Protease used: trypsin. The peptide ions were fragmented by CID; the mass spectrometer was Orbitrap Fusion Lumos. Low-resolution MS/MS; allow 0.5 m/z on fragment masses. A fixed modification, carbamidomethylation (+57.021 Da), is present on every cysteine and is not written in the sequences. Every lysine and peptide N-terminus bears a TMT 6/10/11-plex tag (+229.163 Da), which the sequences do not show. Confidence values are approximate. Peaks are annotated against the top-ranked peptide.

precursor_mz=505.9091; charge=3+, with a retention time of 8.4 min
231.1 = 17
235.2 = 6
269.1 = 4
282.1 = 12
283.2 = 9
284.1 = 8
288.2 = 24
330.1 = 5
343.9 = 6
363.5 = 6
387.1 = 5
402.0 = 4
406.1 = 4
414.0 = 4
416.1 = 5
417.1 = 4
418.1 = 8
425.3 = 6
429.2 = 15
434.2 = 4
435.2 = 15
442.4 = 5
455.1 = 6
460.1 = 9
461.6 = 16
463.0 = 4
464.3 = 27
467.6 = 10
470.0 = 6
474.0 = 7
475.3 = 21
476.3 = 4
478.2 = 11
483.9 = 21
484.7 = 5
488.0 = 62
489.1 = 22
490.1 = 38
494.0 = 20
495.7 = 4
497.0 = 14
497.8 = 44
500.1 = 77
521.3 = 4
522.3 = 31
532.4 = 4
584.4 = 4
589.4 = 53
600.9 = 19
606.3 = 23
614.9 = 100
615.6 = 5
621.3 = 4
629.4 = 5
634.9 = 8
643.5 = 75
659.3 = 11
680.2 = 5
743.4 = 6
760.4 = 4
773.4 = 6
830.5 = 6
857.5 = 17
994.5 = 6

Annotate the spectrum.
m/z 231.1: y2
m/z 288.2: y3
m/z 387.1: y7++
m/z 425.3: y4
m/z 429.2: b8++
m/z 461.6: b13+++
m/z 464.3: y9++
m/z 475.3: b3
m/z 476.3: b3 13C
m/z 483.9: y10-H2O++
m/z 497.8: b9++
m/z 500.1: precursor-H2O+++
m/z 521.3: y11++
m/z 522.3: y5
m/z 532.4: b4
m/z 589.4: b5
m/z 614.9: b11++
m/z 643.5: b12++
m/z 659.3: y6
m/z 743.4: b7
m/z 773.4: y7
m/z 830.5: y8
m/z 857.5: b8
m/z 994.5: b9

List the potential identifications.
1. TGSGGPGNHPHGPD	very strong, 99%

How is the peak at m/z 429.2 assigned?
m/z 429.2 is assigned as b8++, that is, the first 8 residues (TGSGGPGN), charge 2+.

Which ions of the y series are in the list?
y2, y3, y4, y5, y6, y7, y8, y9 and y11.

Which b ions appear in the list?
b3, b4, b5, b7, b8, b9, b11, b12 and b13.